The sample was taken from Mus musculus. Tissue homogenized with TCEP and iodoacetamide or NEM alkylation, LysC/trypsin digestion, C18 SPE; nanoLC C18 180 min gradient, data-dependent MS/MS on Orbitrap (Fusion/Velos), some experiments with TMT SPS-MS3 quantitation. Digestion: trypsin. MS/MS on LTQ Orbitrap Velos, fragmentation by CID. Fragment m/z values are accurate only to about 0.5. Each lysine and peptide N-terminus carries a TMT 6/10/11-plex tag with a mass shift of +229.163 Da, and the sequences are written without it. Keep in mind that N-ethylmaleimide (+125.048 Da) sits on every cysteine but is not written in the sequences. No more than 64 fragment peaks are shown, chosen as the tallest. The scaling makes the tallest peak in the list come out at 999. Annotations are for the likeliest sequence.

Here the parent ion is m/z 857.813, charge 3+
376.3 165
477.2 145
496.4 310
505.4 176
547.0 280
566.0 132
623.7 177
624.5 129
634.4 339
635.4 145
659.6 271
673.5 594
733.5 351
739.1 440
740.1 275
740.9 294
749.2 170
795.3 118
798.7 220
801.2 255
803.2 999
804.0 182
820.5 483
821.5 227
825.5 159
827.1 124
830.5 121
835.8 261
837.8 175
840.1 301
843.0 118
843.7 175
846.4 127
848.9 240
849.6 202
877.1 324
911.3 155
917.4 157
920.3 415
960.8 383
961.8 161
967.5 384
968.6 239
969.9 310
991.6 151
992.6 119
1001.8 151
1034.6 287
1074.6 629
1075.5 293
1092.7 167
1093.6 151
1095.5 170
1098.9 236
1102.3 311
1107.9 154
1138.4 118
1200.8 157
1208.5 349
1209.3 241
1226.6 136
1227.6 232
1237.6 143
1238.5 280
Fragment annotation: y1 +K at 376.3, y2 +E at 505.4, y3 +E at 634.4, y4 +V at 733.5, y5 +S at 820.5, y6 +F at 967.5, y7 +Q at 1095.5, y8 +M at 1226.6, y11^2 +PGV at 740.9, y15^2 at 1107.9, b4 at 991.6, b4^2 at 496.4, b5 +T at 1092.7, b5^2 at 547.0, b8^2 +PGV at 673.5, b9^2 +M at 739.1, b10^2 +Q at 803.2, b12^2 +FS at 920.3, b13^2 +V at 969.9, b5-H2O at 1074.6, b13-H2O^2 at 960.8, b15^2 or y15-H2O^2 at 1098.9, y3 M+1 at 635.4, y5 M+1 at 821.5, y6 M+1 at 968.6, b4 M+1 at 992.6, b5-H2O M+1 at 1075.5
Top hit: QKFETPGVMQFSVEEK (99%)
Mods: only the fixed ones
Chemical formula: C108[13C]12H190N23[15N]3O33S
Cleavages seen: 11 of 15
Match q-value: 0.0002
From protein: 2-oxoglutarate dehydrogenase-like, mitochondrial (Ogdhl, E9Q7L0)
Organism: Mus musculus
Residues the ladder does not order: K2-E4, P6-V8